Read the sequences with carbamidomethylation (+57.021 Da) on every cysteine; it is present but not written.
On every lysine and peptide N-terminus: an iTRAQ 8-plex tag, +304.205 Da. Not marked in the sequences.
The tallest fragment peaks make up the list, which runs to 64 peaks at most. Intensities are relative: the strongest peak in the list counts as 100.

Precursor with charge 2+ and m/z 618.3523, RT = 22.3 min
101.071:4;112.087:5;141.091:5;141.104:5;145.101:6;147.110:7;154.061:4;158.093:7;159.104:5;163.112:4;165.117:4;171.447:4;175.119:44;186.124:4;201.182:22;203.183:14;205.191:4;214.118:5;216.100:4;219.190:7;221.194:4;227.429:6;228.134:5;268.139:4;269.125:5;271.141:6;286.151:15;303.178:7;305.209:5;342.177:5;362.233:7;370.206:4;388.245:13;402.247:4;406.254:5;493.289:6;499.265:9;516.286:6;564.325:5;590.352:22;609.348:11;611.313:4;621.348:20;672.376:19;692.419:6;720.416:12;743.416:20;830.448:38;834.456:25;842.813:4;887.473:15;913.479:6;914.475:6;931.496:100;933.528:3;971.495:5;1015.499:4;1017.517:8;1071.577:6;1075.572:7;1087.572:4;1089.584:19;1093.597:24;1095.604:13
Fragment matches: {"175.119": "y1", "303.178": "y2", "402.247": "y3", "516.286": "y4", "672.376": "y6", "743.416": "y7", "830.448": "y8", "406.254": "b1", "493.289": "b2", "564.325": "b3", "621.348": "b4", "720.416": "b5", "834.456": "b6", "933.528": "b7", "158.093": "y1-NH3", "286.151": "y2-NH3", "499.265": "y4-NH3", "692.419": "a5", "609.348": "precursor-H2O++", "228.134": "int AGV", "271.141": "int GVN", "342.177": "int NVQ", "370.206": "int GVNV", "101.071": "Q immonium", "112.087": "R-NH3 immonium", "305.209": "tag ion"}
Possible peptides:
#1 TSAGVNVQR (99%)
Mods: only the fixed ones | Chemical formula: C44[13C]7H90N17[15N]O17 | Calculated monoisotopic mass: 1234.6937 Da | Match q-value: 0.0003 | From protein: Collagen alpha-5(VI) chain (COL6A5, A0A452E5V7) | Protein positions: 1895-1903 | Protein's organism: Capra hircus | Precursor neutral mass: 1234.690 Da

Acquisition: Species: Capra hircus. The protein sample was treated with trypsin for digestion. These spectra were measured on Q Exactive HF.